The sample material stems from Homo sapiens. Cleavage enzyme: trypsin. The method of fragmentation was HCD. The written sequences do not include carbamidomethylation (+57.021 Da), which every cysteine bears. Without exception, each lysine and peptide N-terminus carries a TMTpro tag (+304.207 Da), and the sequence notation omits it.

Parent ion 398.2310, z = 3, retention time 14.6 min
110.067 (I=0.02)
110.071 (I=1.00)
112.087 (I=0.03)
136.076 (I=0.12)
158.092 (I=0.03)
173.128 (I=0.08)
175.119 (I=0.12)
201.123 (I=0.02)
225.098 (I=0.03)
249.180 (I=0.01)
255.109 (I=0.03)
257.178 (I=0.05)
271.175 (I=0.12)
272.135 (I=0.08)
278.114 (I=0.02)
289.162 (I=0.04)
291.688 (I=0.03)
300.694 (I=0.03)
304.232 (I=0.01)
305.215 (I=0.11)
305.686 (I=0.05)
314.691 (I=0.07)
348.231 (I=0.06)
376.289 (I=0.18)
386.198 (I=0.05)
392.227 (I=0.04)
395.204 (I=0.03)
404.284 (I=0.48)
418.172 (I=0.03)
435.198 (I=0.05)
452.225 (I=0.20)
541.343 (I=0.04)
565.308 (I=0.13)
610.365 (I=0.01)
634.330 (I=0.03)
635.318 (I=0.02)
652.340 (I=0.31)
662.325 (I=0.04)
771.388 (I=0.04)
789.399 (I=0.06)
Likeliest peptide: VHSIYNR
Match probability: 99%
Calculated monoisotopic mass: 1191.6685 Da
Mass error: +2.2 ppm
Intensity explained: 92%
Organism: Homo sapiens
Residues whose order the peaks leave open: none
Marked peaks: 110.071 = imm(H); 112.087 = imm(R-17); 136.076 = imm(Y); 158.092 = y(1)-17; 173.128 = internal SI-28; 175.119 = y(1); 201.123 = internal SI; 225.098 = internal HS; 271.175 = b(2)(2+); 272.135 = y(2)-17; 278.114 = internal YN; 289.162 = y(2); 305.215 = whole tag; 305.686 = b(3)-18(2+); 314.691 = b(3)(2+); 376.289 = a(1); 386.198 = y(6)-18(2+); 392.227 = prec-18(3+); 395.204 = y(6)(2+); 404.284 = b(1); 435.198 = y(3)-17; 452.225 = y(3); 541.343 = b(2); 565.308 = y(4); 610.365 = b(3)-18; 634.330 = y(5)-18; 635.318 = y(5)-17; 652.340 = y(5); 771.388 = y(6)-18; 789.399 = y(6)